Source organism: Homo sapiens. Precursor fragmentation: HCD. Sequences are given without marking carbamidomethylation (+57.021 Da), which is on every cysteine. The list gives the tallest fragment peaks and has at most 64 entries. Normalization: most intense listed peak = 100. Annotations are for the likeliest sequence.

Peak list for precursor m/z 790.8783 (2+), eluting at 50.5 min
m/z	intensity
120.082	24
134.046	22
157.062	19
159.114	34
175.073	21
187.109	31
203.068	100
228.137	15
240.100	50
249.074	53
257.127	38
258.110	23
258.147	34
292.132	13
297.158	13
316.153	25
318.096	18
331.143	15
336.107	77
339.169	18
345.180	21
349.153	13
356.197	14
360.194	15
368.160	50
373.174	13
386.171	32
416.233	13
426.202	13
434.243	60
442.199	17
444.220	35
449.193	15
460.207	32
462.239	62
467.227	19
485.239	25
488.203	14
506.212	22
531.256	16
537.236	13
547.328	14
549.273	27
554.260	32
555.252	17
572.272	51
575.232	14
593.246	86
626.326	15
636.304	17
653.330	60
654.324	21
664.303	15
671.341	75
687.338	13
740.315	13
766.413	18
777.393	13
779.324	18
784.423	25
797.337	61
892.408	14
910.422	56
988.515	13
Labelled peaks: 134.05 is y1 +D | 249.07 is y2 +D | 336.11 is y3 +S | 449.19 is y4 +L | 506.21 is y5 +G | 593.25 is y6 +S | 740.32 is y7 +F | 797.34 is y8 +G | 910.42 is y9 +I | 187.11 is b2 +SV | 316.15 is b3 +E | 572.27 is b5 +QQ | 671.34 is b6 +V | 784.42 is b7 +I | 988.52 is b9 +GF | 318.10 is y3-18 | 488.20 is y5-18 | 575.23 is y6-18 | 779.32 is y8-18 | 892.41 is y9-18 | 426.20 is b4-18 | 554.26 is b5-18 | 653.33 is b6-18 | 766.41 is b7-18 | 159.11 is a2 | 175.07 is internal SD-28 | 203.07 is internal SD | 228.14 is internal QV | 240.10 is internal EQ-18 | 257.13 is internal QQ | 258.11 is internal EQ | 258.15 is internal SGL | 292.13 is internal GFS | 345.18 is internal SGLS | 349.15 is internal GFSG | 356.20 is internal QQV | 368.16 is internal EQQ-18 | 373.17 is internal GLSD | 386.17 is internal EQQ | 485.24 is internal VEQQ | 120.08 is imm. F
Suggested sequence: SVEQQVIGFSGLSDD, near certain, 99%
Theoretical neutral mass: 1579.7366 Da | Error: +3.5 ppm | Matched intensity: 73% | Bonds covered: 12 of 14 | From protein: BAG family molecular chaperone regulator 5 (BAG5, Q9UL15) | Protein's organism: Homo sapiens | Neutral mass: 1579.742 Da | Stretches of unproven order: S1-V2